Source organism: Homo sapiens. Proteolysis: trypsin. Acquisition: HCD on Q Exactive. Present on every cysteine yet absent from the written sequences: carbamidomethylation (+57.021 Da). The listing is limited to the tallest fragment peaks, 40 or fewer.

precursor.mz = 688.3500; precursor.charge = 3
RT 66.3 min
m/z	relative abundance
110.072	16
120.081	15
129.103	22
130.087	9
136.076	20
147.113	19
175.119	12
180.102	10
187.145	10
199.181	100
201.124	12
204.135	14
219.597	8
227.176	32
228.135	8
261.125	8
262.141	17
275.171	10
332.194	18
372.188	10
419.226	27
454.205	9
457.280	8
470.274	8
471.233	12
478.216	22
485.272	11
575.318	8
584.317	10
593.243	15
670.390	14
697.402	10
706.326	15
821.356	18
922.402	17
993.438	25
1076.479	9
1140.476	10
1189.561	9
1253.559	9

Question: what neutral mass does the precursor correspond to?
2062.028 Da. Working: subtract the proton mass 1.00728 from the m/z, then multiply by 3.

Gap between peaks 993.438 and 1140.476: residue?
The observed gap, 147.038, agrees with the residue mass of methionine (M) with oxidation, 147.035.

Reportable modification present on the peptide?
Yes. Modification(s): a diglycine remnant of ubiquitin on K5 and oxidation on M8.

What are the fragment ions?
129.10 is y1-H2O+ | 130.09 is y1-NH3+ | 147.11 is y1+ | 199.18 is a2+ | 227.18 is b2+ | 228.14 is internal-IN | 261.13 is internal-LM(ox) | 262.14 is y2+ | 470.27 is internal-NK(gg)I | 471.23 is internal-NNK(gg) | 478.22 is y4+ | 584.32 is internal-INNK(gg) | 593.24 is y5+ | 697.40 is b5+ | 706.33 is y6+ | 821.36 is y7+ | 922.40 is y8+ | 993.44 is y9+ | 1076.48 is y10-CH4SO+ | 1140.48 is y10+ | 1189.56 is y11-CH4SO+ | 1253.56 is y11+

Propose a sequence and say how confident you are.
IINNK(gg)ILM(ox)ATDLDSEDK
Posterior probability: 0.99